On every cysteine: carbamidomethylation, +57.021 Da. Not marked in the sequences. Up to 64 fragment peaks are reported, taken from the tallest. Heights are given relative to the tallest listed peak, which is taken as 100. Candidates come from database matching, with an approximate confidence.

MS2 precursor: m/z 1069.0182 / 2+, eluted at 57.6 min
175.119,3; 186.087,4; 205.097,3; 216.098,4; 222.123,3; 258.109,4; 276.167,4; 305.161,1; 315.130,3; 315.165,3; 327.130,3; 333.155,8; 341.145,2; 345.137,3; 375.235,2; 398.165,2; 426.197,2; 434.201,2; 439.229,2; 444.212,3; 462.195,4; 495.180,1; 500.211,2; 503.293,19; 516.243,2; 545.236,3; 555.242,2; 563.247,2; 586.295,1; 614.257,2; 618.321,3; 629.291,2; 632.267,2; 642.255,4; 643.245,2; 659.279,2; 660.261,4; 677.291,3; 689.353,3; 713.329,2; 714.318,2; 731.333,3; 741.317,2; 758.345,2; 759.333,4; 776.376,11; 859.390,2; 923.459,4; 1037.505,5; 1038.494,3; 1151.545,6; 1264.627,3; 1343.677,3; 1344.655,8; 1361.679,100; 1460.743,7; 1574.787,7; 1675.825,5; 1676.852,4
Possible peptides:
- FGQETNVPLNNFSADQVTR [very high, 99%]
PTMs: none
Calculated monoisotopic mass: 2136.0236 Da
Precursor error: -0.8 ppm
Share of listed intensity explained: 84%
Bonds covered: 17 of 18
Source protein: NADH dehydrogenase [ubiquinone] 1 alpha subcomplex subunit 2 (NDUFA2, O43678)
Protein's organism: Homo sapiens
Order taken from the database: F1-G2
Assigned peaks:
175.119,3 = y1; 186.087,4 = internal GQ; 205.097,3 = b2; 216.098,4 = internal TN; 222.123,3 = ?; 258.109,4 = internal QE; 276.167,4 = y2; 305.161,1 = a3; 315.130,3 = internal GQE; 315.165,3 = internal TNV; 327.130,3 = internal ETN-H2O; 333.155,8 = b3; 341.145,2 = ?; 345.137,3 = internal ETN; 375.235,2 = y3; 398.165,2 = ?; 426.197,2 = ?; 434.201,2 = a4; 439.229,2 = internal PLNN; 444.212,3 = ?; 462.195,4 = b4; 495.180,1 = ?; 500.211,2 = ?; 503.293,19 = y4; 516.243,2 = ?; 545.236,3 = b5-H2O; 555.242,2 = ?; 563.247,2 = b5; 586.295,1 = internal PLNNF; 614.257,2 = ?; 618.321,3 = y5; 629.291,2 = ?; 632.267,2 = ?; 642.255,4 = ?; 643.245,2 = ?; 659.279,2 = b6-H2O; 660.261,4 = b6-NH3; 677.291,3 = b6; 689.353,3 = y6; 713.329,2 = ?; 714.318,2 = ?; 731.333,3 = ?; 741.317,2 = ?; 758.345,2 = b7-H2O; 759.333,4 = b7-NH3; 776.376,11 = y7; 859.390,2 = ?; 923.459,4 = y8; 1037.505,5 = y9; 1038.494,3 = ?; 1151.545,6 = y10; 1264.627,3 = y11; 1343.677,3 = y12-H2O; 1344.655,8 = y12-NH3; 1361.679,100 = y12; 1460.743,7 = y13; 1574.787,7 = y14; 1675.825,5 = y15; 1676.852,4 = ?

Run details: Organism(s): Homo sapiens. Experimental condition: clinical group: rheumatoid arthritis; material: CD4+ T cells; treatment: tocilizumab; time: 4 months; method: LC-MS/MS Q Exactive. Acquired with HCD fragmentation.